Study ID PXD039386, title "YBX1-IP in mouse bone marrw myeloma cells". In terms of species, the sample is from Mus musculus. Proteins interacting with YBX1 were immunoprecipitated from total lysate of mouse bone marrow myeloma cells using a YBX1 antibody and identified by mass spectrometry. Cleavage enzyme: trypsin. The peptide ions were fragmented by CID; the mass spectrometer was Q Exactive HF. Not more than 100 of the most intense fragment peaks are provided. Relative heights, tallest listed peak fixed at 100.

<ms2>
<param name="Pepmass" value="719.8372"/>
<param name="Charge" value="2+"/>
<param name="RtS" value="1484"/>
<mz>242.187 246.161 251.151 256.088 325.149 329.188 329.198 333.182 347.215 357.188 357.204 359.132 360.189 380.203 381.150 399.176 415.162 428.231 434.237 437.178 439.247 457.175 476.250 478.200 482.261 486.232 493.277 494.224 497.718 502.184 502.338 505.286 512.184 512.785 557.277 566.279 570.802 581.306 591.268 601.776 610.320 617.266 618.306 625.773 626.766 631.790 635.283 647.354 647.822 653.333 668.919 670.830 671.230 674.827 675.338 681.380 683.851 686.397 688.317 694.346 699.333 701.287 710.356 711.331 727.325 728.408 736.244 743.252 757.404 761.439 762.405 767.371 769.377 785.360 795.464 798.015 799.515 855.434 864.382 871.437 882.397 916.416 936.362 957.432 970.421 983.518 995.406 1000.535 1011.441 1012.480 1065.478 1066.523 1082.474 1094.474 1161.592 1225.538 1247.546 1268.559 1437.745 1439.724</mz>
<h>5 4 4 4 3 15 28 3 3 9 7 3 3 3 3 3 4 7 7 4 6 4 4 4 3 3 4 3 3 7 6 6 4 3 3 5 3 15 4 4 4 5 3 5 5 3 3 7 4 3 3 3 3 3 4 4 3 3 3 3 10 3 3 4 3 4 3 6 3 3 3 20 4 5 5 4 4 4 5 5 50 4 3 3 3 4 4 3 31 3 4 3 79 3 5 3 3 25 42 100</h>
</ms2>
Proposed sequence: [Carbamidomethyl]-LWAEDGEFTSAR
Confidence in the match: 85%
Elemental formula: C63H91N17O22
Monoisotopic mass: 1437.6525 Da
Error: +5.1 ppm
Intensity explained: 38%
Cleavages seen: 8 of 11
From protein: PALM2-AKAP2 fusion protein (Pakap, O54931)
Taxon: Mus musculus
Order not shown by the fragments: T9-R12
Peak identities:
434.237	y4+
581.306	y5+
710.356	y6+
767.371	y7+
882.397	y8+
1011.441	y9+
1082.474	y10+
1268.559	y11+
357.188	b2+
428.231	b3+
557.277	b4+
864.382	y8-H2O+
497.718	y9-NH3++
625.773	y11-H2O++
329.198	a2+
711.331	parent-NH3++